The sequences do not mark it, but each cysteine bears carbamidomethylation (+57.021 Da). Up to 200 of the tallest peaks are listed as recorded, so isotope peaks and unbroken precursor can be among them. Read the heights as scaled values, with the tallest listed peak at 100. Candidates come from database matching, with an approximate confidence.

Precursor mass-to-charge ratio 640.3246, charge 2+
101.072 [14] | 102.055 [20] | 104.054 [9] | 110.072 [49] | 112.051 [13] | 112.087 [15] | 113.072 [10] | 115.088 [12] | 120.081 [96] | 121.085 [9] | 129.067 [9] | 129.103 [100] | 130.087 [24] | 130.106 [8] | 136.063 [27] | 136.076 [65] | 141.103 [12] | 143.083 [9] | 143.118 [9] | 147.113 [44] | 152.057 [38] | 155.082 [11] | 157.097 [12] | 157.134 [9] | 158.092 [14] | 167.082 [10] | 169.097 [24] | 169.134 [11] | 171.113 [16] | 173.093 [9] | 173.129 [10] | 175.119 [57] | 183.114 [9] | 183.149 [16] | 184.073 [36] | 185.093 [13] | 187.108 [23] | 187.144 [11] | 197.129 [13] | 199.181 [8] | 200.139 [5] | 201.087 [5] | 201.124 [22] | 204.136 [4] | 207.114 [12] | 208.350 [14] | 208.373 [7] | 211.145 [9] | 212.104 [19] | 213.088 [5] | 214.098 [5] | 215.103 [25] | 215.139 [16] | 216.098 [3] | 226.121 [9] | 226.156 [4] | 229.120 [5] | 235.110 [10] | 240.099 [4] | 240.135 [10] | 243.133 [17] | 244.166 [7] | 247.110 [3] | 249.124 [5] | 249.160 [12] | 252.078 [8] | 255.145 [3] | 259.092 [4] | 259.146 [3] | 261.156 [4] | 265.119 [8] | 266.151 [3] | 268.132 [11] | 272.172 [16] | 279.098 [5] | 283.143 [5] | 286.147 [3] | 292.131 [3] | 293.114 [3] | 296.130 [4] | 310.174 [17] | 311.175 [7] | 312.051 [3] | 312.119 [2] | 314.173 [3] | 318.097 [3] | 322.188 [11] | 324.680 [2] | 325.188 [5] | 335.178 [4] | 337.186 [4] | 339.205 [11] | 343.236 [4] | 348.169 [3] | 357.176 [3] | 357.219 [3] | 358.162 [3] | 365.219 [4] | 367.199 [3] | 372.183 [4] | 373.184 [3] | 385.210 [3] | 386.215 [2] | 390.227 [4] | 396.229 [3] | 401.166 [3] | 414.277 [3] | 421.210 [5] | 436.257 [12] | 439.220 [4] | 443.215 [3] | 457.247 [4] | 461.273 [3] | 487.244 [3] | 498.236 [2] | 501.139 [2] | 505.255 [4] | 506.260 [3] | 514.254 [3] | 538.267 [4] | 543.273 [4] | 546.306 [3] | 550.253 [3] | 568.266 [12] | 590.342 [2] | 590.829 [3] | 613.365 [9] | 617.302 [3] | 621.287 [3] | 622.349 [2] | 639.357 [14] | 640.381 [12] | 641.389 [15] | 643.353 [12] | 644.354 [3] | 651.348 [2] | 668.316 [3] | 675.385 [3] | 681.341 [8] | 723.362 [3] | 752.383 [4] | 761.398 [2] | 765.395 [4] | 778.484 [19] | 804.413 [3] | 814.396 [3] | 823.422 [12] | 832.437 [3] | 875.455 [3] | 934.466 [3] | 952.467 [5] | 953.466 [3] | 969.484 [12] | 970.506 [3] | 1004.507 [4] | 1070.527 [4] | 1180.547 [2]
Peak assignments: y1 (147.11); y2 (310.17); y3 (439.22); y4 (568.27); y5 (681.34); y6 (752.38); y7 (823.42); y8 (952.47); b2 (215.10); y1-H2O (129.10); y1-NH3 (130.09); y3-H2O (421.21); y4-H2O (550.25); a2 (187.11); immonium E (102.06); immonium Y (136.08); y1-H2O M+1 (130.11); y2 M+1 (311.18); y8 M+1 (953.47)
Peptide matches:
1. VDLEAAIEEYK [confident]
Calculated monoisotopic mass: 1278.6343 Da
Precursor error: +0.2 ppm
Backbone bonds with an ion: 9 of 10
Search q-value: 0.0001
Order taken from the database: V1-D2

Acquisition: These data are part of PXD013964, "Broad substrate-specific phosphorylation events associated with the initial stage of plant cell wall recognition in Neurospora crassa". Sampled organism(s): Neurospora crassa. Sample details: strain: FGSC 2489; genotype: wild type; medium: Vogel's salts, pre-grown on 2% sucrose; treatment: glucomannodextrins; dose: 2 mM; time: 2 minute; extract: IMAC phosphopeptide enrichment. Protein digestion was performed with trypsin. Acquired on Q Exactive.